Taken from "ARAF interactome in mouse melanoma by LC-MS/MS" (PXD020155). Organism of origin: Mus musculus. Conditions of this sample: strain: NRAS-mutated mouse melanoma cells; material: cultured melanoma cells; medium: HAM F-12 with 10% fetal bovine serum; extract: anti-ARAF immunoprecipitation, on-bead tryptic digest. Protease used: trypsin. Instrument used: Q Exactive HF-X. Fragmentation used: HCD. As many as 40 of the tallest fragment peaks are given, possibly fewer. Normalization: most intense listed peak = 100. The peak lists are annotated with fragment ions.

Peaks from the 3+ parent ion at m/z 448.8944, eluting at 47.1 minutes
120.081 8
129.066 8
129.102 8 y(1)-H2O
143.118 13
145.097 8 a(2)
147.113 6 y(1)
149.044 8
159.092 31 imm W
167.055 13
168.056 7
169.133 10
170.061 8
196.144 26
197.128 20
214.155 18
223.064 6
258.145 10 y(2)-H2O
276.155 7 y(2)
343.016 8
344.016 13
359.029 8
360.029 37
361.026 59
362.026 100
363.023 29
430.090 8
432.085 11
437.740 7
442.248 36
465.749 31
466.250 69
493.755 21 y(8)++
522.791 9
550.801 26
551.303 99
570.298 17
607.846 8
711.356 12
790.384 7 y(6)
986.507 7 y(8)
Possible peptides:
1. ATWPVWRGDEK: highly likely, 90%
Chemical formula: C62H89N17O17
Bonds covered: 4 of 10
Organism: Mus musculus